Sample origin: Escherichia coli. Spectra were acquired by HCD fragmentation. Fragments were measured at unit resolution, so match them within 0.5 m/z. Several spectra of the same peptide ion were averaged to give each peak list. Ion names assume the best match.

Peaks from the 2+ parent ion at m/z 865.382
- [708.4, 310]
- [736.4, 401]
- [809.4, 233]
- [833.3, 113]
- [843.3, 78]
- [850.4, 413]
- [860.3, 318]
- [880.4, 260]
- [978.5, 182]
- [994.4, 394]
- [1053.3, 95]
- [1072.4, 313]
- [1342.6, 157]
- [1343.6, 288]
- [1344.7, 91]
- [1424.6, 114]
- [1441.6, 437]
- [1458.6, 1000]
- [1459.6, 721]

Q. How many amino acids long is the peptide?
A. Residues: 15.

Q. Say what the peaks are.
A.
1458.6 b13
1459.6 b13 isotope
1441.6 b13-NH3
850.4 b7
736.4 b6
994.4 y9
708.4 a6
1343.6 b12
880.4 y8
809.4 y7
978.5 b9
1342.6 y12
833.3 b7-NH3
1344.7 b12 isotope

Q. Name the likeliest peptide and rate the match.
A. Q[Gln->pyro-Glu]YLPNHNAGSYDDPR (prob. 99%)

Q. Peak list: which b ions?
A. b6, b7, b9, b12 and b13.

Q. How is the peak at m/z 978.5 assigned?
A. The ion at m/z 978.5 is b9, corresponding to the first 9 residues (QYLPNHNAG), charge 1+.

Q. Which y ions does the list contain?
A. y7, y8, y9 and y12.

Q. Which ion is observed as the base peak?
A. The annotation at m/z 1458.6 is b13, which stands for the first 13 residues (QYLPNHNAGSYDD), charge 1+.